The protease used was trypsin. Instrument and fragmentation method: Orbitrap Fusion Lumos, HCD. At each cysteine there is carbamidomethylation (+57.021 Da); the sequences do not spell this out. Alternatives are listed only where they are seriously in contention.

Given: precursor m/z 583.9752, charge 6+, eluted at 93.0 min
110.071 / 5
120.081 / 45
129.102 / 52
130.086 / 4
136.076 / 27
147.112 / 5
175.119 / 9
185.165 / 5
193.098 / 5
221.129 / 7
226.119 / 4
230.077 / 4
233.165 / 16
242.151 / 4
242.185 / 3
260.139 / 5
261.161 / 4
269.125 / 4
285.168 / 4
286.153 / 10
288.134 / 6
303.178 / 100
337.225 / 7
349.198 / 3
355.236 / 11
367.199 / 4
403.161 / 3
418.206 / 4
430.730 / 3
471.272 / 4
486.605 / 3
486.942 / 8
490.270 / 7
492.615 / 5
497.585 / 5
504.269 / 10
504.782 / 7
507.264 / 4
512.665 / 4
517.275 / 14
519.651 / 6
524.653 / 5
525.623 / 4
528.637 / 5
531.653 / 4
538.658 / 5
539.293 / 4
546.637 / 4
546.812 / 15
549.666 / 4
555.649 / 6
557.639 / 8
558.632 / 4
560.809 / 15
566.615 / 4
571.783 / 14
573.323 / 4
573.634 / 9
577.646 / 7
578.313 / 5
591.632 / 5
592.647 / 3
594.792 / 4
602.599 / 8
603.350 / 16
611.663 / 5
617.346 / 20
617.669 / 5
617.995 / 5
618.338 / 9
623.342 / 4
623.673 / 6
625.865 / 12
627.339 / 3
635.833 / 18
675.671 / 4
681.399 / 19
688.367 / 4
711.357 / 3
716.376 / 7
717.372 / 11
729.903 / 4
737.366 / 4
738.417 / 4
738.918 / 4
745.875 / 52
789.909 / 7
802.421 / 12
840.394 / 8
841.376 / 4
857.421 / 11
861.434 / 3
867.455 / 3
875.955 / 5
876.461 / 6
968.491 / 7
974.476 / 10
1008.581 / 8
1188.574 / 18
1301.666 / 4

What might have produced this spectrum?
#1 TWRPRYFLLKNDGTFIGYKERPQDVDQR	0.99

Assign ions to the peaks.
m/z 175.119: y1
m/z 303.178: y2
m/z 418.206: y3
m/z 517.275: y4
m/z 857.421: y7
m/z 507.264: y8(2+)
m/z 571.783: y9(2+)
m/z 635.833: y10(2+)
m/z 717.372: y11(2+)
m/z 745.875: y12(2+)
m/z 497.585: y12(3+)
m/z 802.421: y13(2+)
m/z 875.955: y14(2+)
m/z 617.995: y15(3+)
m/z 288.134: b2
m/z 349.198: b5(2+)
m/z 430.730: b6(2+)
m/z 504.269: b7(2+)
m/z 560.809: b8(2+)
m/z 617.346: b9(2+)
m/z 681.399: b10(2+)
m/z 738.417: b11(2+)
m/z 492.615: b11(3+)
m/z 285.168: y2-H2O
m/z 286.153: y2-NH3
m/z 840.394: y7-NH3
m/z 737.366: y12-NH3(2+)
m/z 729.903: b11-NH3(2+)
m/z 260.139: a2
m/z 226.119: internal PQ
m/z 230.077: internal ND
m/z 233.165: internal FL-CO
m/z 242.185: internal LK
m/z 261.161: internal FL
m/z 120.081: Imm-F
m/z 136.076: Imm-Y
m/z 738.918: b11(2+)+i
m/z 876.461: y14(2+)+i

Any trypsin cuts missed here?
Missed sites: 3, after R5, K10 and K19.

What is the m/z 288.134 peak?
The annotation at m/z 288.134 is b2, which stands for the first 2 residues (TW), charge 1+.

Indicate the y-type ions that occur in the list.
y1, y2, y3, y4, y7, y8, y9, y10, y11, y12, y13, y14 and y15.

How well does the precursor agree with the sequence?
The deviation from the calculated m/z of 583.9732 is +3.4 ppm.